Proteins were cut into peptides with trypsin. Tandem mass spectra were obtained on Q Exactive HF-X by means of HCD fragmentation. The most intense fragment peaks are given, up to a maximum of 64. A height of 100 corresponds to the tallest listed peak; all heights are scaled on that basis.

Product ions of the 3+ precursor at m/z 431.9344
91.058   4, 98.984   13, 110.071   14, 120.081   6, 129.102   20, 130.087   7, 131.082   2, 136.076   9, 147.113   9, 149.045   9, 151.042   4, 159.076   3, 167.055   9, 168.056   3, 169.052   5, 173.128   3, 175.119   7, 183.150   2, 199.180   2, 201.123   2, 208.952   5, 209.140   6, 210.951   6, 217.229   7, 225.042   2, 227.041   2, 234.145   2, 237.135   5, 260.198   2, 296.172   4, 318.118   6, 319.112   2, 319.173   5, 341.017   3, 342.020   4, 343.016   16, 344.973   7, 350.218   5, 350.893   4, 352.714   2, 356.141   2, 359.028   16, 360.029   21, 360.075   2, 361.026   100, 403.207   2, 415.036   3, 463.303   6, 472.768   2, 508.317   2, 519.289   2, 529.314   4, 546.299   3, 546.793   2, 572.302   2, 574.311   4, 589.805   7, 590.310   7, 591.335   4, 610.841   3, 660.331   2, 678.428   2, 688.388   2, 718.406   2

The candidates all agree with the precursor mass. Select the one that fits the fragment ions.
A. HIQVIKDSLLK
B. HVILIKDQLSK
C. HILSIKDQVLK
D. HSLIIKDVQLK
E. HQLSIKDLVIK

Result: B, HVILIKDQLSK. How many b and y ions match? 2 for A, 7 for B, 2 for C, 2 for D and 2 for E.

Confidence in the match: 0.99
Explained peaks: 110.071 -> imm. H, 129.102 -> y1-H2O, 130.087 -> y1-NH3, 147.113 -> y1, 209.140 -> a2, 234.145 -> y2, 237.135 -> b2, 350.218 -> b3, 463.303 -> b4, 572.302 -> y5-H2O, 590.310 -> y5, 718.406 -> y6